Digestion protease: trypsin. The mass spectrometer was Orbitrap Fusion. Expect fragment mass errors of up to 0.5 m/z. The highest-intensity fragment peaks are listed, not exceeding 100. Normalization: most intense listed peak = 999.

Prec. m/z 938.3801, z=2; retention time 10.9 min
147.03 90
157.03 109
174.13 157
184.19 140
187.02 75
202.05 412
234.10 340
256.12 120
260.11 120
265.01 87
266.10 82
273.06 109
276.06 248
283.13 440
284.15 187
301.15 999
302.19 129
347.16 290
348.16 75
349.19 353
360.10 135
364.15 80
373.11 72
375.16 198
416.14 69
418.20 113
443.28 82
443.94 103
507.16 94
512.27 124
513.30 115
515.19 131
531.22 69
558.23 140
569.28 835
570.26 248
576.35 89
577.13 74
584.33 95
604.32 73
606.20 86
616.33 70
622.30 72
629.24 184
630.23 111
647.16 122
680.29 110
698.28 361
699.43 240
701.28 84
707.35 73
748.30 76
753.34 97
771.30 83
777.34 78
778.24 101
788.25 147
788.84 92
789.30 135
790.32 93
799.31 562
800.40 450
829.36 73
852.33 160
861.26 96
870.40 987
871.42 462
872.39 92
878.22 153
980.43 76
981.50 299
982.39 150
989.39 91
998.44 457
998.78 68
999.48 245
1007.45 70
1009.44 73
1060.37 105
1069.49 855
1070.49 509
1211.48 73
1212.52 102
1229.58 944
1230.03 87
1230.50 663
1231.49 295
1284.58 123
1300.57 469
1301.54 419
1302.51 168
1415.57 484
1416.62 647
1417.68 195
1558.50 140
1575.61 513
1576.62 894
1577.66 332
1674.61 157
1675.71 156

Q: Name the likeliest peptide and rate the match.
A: NSVC(+57.02)DAC(+57.02)AQATEGYDSK (very strong)

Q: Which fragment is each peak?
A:
147.03,y1
174.13,a2
202.05,b2
234.10,y2
273.06,a3
283.13,b3-H2O
301.15,b3
349.19,y3
512.27,y4
558.23,b5-H2O
569.28,y5
570.26,y5 13C
576.35,b5
629.24,b6-H2O
647.16,b6
680.29,y6-H2O
698.28,y6
788.25,y14^2+
799.31,y7
852.33,y8-H2O
861.26,b8-NH3
870.40,y8
871.42,y8 13C
878.22,b8
980.43,y9-H2O
989.39,b9-NH3
998.44,y9
1060.37,b10-NH3
1069.49,y10
1070.49,y10 13C
1211.48,y11-H2O
1212.52,y11-NH3
1229.58,y11
1300.57,y12
1301.54,y12 13C
1415.57,y13
1575.61,y14
1674.61,y15
1675.71,y15 13C